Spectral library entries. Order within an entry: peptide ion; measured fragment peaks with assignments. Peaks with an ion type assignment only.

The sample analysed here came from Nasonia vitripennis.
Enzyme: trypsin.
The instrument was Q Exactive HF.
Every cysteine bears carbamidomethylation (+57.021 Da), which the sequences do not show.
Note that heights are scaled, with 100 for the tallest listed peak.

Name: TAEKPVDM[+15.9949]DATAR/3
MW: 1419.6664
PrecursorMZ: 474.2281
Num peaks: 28
102.055 4 Imm-E
129.113 3 Imm-R
145.097 100 a2
155.081 6 b2-H2O
169.133 12 internal-PV-CO
173.092 42 b2
175.119 15 y1
197.128 9 internal-PV
246.154 3 y2
347.202 24 y3
418.240 26 y4
464.230 12 y9-CH4SO++
496.229 36 y9++
528.276 9 y10-CH4SO++
533.266 23 y5
560.274 11 y10++
615.789 4 y11-H2O++
616.303 13 y6-CH4SO
624.796 4 y11++
660.312 7 y12++
680.299 4 y6
731.326 8 y7-CH4SO
741.373 4 b7
795.332 14 y7
830.394 3 y8-CH4SO
894.389 4 y8
927.455 34 y9-CH4SO
991.452 46 y9
Conf.: confident

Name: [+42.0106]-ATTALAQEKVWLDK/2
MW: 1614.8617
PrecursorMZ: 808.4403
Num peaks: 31
129.102 49 y1-H2O
130.086 17 y1-NH3
147.112 32 y1
159.092 11 Imm-W
197.092 9 b2-H2O
215.102 11 b2
244.130 6 y2-H2O
262.140 34 y2
298.139 69 b3-H2O
316.150 22 b3
369.176 100 b4-H2O
375.223 22 y3
387.186 70 b4
500.270 35 b5
558.805 7 y9++
561.301 30 y4
571.310 13 b6
615.351 11 y10++
650.865 10 y11++
660.377 10 y5
701.386 9 y12++
751.909 8 y13++
788.470 14 y6
799.434 6 parent-H2O++
917.510 17 y7
1045.569 22 y8
1055.571 22 b10
1116.603 59 y9
1229.686 33 y10
1300.726 16 y11
1401.782 7 y12
Conf.: confident